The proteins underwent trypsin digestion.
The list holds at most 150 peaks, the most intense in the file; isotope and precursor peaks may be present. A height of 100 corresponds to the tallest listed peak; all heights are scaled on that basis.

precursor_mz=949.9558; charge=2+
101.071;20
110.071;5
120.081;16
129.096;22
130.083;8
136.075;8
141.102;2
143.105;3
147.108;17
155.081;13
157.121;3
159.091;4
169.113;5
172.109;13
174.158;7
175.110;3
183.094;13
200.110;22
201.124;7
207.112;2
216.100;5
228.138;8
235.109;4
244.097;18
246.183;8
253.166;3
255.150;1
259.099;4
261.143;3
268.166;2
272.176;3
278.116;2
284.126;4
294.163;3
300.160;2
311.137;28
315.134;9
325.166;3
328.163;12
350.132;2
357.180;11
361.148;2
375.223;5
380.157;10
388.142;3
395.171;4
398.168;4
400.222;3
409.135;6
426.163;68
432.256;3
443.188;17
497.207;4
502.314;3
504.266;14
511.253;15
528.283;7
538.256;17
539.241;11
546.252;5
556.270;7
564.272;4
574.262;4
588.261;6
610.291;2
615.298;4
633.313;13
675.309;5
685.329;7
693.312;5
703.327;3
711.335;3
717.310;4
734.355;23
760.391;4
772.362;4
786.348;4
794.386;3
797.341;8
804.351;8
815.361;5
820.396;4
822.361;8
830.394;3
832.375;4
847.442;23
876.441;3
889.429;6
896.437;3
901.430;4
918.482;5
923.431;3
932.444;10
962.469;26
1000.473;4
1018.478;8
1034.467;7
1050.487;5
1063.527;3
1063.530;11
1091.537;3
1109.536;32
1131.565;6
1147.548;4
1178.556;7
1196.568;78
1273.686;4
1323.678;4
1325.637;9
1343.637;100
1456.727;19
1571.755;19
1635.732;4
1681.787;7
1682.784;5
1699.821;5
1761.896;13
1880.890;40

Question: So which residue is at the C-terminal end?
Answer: Lysine (K).

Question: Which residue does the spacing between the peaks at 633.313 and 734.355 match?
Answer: Here the gap is 101.042, a match for threonine (T) with its residue mass of 101.048.

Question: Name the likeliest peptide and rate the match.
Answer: QAQDIFSFDLTEEEVK (prob. 0.99)

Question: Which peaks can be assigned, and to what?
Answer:
- 101.071: a1
- 120.081: imm. F
- 172.109: a2
- 207.112: internal FS-CO
- 235.109: internal FS
- 246.183: y2
- 311.137: b3-NH3
- 328.163: b3
- 350.132: internal SFD
- 357.180: internal QDI
- 375.223: y3
- 426.163: b4-NH3
- 443.188: b4
- 497.207: internal FSFD
- 504.266: y4
- 538.256: b5-H2O
- 539.241: b5-NH3
- 556.270: b5
- 615.298: y5-H2O
- 633.313: y5
- 685.329: b6-H2O
- 734.355: y6
- 772.362: b7-H2O
- 847.442: y7
- 962.469: y8
- 1034.467: b9-H2O
- 1091.537: y9-H2O
- 1109.536: y9
- 1147.548: b10-H2O
- 1178.556: y10-H2O
- 1196.568: y10
- 1325.637: y11-H2O
- 1343.637: y11
- 1456.727: y12
- 1571.755: y13
- 1635.732: b14-H2O
- 1681.787: y14-H2O
- 1682.784: y14-H2O iso1
- 1699.821: y14

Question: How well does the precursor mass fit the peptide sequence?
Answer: By calculation the m/z is 949.9545, which means an error of +1.3 ppm.

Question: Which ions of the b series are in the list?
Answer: b3, b4 and b5.

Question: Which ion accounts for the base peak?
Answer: That's y11 at m/z 1343.637, in other words the last 11 residues (FSFDLTEEEVK), charge 1+.